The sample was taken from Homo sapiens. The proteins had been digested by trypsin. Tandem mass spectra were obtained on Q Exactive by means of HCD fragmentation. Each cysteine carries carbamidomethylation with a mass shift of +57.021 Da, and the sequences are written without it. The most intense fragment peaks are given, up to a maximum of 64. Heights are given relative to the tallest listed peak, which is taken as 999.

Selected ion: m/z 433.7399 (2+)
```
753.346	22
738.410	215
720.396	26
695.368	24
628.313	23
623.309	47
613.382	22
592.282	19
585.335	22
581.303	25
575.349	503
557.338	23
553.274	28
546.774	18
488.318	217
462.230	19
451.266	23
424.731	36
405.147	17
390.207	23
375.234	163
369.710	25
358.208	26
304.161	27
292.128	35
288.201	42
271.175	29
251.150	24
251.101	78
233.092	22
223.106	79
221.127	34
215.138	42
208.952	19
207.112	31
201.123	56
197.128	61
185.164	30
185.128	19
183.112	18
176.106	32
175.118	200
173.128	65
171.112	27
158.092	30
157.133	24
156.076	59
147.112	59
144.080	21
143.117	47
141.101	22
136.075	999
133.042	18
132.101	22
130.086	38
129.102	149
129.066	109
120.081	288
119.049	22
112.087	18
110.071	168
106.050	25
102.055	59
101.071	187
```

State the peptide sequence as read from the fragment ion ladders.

Precursor m/z 433.7399 at 2+ works out to 865.465 Da neutral mass.

In the y series, reading runs from the C-terminus and begins at water plus a proton (19.018):
y1 175.118: +156.100 = R
y2 288.201: +113.083 = L/I
y3 375.234: +87.033 = S
y4 488.318: +113.084 = L/I
y5 575.349: +87.031 = S
y6 738.410: +163.061 = Y
Gap from the last y ion to MH+: 128.06 = possibly Q, or A + G (order not shown)

b series read N-terminus first; origin at a proton (1.007):
b 129.066: +128.059 = possibly Q, or A + G (order not shown)
b 292.128: +163.062 = Y

Result: [128.059]YSLSLR, incomplete where a mass is shown. Read L as L or I.

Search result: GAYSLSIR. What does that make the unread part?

GA accounts for the 128.059 gap (calc. 128.059).
Whole peptide: calculated 865.466 Da, measured 865.465.

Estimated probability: 99%
Marked peaks: 175.118 = y1, 288.201 = y2, 375.234 = y3, 488.318 = y4, 575.349 = y5, 738.410 = y6, 369.710 = y6^2+, 129.066 = b2, 292.128 = b3, 158.092 = y1-NH3, 271.175 = y2-NH3, 358.208 = y3-NH3, 557.338 = y5-H2O, 720.396 = y6-H2O, 101.071 = a2, 424.731 = parent-H2O^2+, 173.128 = internal SL-CO, 183.112 = internal SL-H2O, 201.123 = internal SL, 223.106 = internal YS-CO, 233.092 = internal YS-H2O, 251.101 = internal YS, 112.087 = immonium R-NH3, 136.075 = immonium Y